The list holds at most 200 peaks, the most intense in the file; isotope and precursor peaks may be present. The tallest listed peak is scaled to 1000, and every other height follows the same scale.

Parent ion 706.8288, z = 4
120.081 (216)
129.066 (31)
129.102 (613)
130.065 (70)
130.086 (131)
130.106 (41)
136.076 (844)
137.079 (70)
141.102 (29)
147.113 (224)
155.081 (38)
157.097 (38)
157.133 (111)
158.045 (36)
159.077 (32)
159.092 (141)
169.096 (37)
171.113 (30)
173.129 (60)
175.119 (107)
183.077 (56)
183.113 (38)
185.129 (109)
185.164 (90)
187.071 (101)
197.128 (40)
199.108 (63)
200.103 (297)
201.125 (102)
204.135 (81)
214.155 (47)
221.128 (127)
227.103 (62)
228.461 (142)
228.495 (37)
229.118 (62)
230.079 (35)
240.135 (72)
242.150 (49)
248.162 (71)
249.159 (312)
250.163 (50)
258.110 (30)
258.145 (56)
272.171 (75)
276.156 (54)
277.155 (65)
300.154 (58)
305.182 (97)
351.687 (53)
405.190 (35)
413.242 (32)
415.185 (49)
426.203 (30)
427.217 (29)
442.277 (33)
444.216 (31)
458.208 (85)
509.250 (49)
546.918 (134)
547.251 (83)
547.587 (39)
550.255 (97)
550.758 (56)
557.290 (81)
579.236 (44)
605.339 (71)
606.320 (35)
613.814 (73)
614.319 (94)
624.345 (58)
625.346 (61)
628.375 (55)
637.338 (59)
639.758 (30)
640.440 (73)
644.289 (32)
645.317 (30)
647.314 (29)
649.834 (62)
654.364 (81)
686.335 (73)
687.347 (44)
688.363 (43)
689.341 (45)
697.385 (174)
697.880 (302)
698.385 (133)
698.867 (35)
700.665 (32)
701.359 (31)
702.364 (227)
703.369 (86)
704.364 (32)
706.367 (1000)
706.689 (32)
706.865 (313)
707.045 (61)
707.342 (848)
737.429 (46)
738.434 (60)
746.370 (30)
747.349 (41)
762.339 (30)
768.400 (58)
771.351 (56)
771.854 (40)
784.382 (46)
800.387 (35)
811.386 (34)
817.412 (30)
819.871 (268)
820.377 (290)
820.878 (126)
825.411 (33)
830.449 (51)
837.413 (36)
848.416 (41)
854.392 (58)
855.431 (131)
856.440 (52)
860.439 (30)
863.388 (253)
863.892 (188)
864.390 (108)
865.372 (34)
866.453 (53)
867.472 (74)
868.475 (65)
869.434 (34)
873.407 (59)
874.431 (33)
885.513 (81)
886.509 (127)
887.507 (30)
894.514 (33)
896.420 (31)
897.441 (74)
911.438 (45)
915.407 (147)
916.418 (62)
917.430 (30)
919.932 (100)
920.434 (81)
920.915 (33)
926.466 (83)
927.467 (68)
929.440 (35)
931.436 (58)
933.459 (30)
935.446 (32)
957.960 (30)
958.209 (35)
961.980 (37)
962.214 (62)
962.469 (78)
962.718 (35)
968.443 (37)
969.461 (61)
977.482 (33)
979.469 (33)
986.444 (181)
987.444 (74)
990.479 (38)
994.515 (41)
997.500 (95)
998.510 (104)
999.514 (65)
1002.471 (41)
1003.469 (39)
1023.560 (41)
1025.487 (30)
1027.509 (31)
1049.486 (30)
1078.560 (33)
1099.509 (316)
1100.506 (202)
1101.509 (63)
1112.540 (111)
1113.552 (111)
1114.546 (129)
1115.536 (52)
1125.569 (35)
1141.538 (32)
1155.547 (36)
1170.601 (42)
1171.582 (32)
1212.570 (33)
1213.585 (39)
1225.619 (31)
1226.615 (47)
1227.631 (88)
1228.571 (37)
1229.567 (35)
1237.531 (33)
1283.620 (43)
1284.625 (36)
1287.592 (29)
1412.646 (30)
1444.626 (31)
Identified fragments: [(147.11, "y1+"), (248.16, "y2+"), (1155.55, "y9+"), (819.87, "y13++"), (546.92, "y13+++"), (863.39, "y14++"), (919.93, "y15++"), (444.22, "b4+"), (557.29, "b5+"), (686.34, "b6+"), (800.39, "b7+"), (915.41, "b8+"), (458.21, "b8++"), (986.44, "b9+"), (1099.51, "b10+"), (1283.62, "b12+"), (1412.65, "b13+"), (771.35, "b14++"), (129.10, "y1-H2O+"), (130.09, "y1-NH3+"), (854.39, "y14-H2O++"), (183.11, "b2-NH3+"), (426.20, "b4-H2O+"), (968.44, "b9-H2O+"), (762.34, "b14-H2O++"), (300.15, "int(DAL)"), (427.22, "int(LSPE)"), (136.08, "immonium Y"), (130.11, "y1-H2O+ M+1"), (137.08, "immonium Y M+1"), (547.25, "y13+++ M+1"), (547.59, "y13+++ M+2"), (771.85, "b14++ M+1"), (820.38, "y13++ M+1"), (820.88, "y13++ M+2"), (863.89, "y14++ M+1"), (864.39, "y14++ M+2"), (916.42, "b8+ M+1"), (920.43, "y15++ M+1"), (987.44, "b9+ M+1"), (1100.51, "b10+ M+1"), (1101.51, "b10+ M+2"), (1284.63, "b12+ M+1")]
ID: KAEDIENDALSPEEQEECRNYLTK
Estimated confidence: 0.90
Alternatives: -
PTMs: none; Cleavages seen: 14 of 23; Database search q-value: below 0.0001; Precursor neutral mass: 2823.286 Da; Stretches of unproven order: K1-D4, E16-L22
Looks chimeric with: LALDMEISAYRK/2 at m/z 705.38, with b2+ 185.13, b4+ 413.24, y5+ 624.35, y6+ 737.43, y9+ 1112.54, y10+ 1225.62

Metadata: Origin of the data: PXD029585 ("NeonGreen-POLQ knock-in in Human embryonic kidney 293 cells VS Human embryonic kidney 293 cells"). Species of origin: Homo sapiens. Experimental condition: strain: HEK-293T; material: nuclear extract; extract: mNeonGreen-Trap immunoprecipitation. Protease: trypsin. The instrument in this experiment was Orbitrap Exploris 480; ions were fragmented by HCD.